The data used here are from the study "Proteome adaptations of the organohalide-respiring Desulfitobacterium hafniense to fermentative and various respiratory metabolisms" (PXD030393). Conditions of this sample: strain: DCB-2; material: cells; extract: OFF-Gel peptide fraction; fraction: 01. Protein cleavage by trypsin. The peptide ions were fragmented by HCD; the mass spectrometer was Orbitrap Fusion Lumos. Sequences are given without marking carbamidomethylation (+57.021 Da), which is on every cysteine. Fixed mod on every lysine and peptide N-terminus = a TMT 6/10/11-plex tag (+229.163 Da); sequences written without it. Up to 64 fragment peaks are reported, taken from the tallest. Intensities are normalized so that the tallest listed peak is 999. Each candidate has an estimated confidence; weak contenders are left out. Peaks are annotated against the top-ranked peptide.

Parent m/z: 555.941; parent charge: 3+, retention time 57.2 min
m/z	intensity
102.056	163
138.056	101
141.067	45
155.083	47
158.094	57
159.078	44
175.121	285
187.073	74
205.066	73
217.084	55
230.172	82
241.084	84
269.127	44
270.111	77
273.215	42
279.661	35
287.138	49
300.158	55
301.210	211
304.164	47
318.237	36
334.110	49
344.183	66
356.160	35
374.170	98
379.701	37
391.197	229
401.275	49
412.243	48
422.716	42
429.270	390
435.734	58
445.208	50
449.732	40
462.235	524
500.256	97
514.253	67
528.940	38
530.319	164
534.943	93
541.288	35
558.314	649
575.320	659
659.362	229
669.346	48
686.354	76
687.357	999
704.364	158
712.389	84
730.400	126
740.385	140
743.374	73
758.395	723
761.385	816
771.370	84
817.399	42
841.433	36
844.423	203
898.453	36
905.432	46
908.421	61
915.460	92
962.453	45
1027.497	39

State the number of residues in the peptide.
The peptide has 13 residues.

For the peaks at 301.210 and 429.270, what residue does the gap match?
The difference is 128.060, which corresponds to glutamine (Q), residue mass 128.059.

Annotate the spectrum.
ion	m/z
y1 +R	175.121
y2 +E	304.164
y3 +S	391.197
y4 +A	462.235
y5 +L	575.320
y6 +E	704.364
y7 +G	761.385
y8 +M[+15.9949]	908.421
b1 +A	301.210
b2 +Q	429.270
b3 +E	558.314
b4 +E	687.357
b5 +A	758.395
b6 +M[+15.9949]	905.432
b7 +G	962.453
y1-NH3	158.094
y2-NH3	287.138
y3-NH3	374.170
y4-NH3	445.208
y6-H2O	686.354
y7-H2O	743.374
y8-CH4SO	844.423
y9-CH4SO	915.460
b2-NH3	412.243
b3-NH3	541.288
b4-H2O	669.346
b5-H2O	740.385
b6-CH4SO	841.433
b7-CH4SO	898.453
b8-CH4SO	1027.497
a1	273.215
a2	401.275
a3	530.319
a4	659.362
a5	730.400
int. AS-H2O	141.067
int. AS	159.078
int. GE	187.073
int. M[+15.9949]G	205.066
int. SE	217.084
int. GEL	300.158
int. M[+15.9949]GE	334.110
Imm-E	102.056
intact tag	230.172

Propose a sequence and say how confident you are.
AQEEAM[+15.9949]GELASER [very high, 99%]

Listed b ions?
b1, b2, b3, b4, b5, b6 and b7.

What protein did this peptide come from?
Peptide chain release factor 1 (prfA, B8FZ76), residues 280 to 292.